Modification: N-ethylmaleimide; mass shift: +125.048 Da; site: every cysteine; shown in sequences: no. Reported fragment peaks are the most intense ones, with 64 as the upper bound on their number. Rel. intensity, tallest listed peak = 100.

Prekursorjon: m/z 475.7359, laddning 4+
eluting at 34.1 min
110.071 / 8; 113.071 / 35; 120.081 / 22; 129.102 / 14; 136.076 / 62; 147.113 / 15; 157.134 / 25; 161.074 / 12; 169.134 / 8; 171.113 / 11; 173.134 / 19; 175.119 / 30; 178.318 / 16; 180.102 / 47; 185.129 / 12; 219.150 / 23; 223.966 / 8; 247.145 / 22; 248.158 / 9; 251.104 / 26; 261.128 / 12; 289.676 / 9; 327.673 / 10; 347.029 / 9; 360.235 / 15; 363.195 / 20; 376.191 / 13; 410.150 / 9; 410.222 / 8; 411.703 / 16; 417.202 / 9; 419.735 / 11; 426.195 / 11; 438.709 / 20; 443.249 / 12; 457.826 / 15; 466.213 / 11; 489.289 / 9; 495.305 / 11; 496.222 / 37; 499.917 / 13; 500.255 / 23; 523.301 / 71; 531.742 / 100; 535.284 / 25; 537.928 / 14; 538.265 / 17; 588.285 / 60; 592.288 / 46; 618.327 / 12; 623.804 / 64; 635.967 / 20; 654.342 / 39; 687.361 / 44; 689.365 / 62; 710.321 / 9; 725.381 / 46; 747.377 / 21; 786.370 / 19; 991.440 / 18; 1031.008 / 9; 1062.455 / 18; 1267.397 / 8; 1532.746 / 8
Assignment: PRPTAMALADEEEEGRK
Certainty: 0.99
Not ruled out: -
Modifications: none
Molecular formula: C78H130N24O29S
Calculated mass: 1898.9156 Da
Intensity explained: 41%
Bond coverage: 11 of 16
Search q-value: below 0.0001
Precursor neutral mass: 1898.914 Da
Matched peaks:
y1 +K: 147.113
y3 +GR: 360.235
y4 +E: 489.289
y5 +E: 618.327
y6 +E: 747.377
y7(2+) +E: 438.709
y8 +D: 991.440
y8(2+): 496.222
y9(2+) +A: 531.742
y10(2+) +L: 588.285
y11(2+) +A: 623.804
b5: 523.301
b6 +M: 654.342
b6(2+): 327.673
b7 +A: 725.381
b7(2+): 363.195
b8(2+) +L: 419.735
y1-H2O: 129.102
a5: 495.305

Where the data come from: The study covers Yarrowia lipolytica and Rhodotorula toruloides. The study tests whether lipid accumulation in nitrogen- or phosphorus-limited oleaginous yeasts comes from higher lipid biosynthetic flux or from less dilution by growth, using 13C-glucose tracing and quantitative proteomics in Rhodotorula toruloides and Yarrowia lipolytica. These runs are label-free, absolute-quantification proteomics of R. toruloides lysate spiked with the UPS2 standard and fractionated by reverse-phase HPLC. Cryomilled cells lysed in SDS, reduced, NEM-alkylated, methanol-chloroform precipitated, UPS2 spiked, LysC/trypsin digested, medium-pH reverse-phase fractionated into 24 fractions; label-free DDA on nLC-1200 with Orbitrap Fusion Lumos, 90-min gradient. Sample conditions: strain: IFO0880; material: cells; method: label-free data-dependent acquisition, Orbitrap Fusion Lumos. Proteins were cut into peptides with trypsin. Spectra were acquired by HCD fragmentation.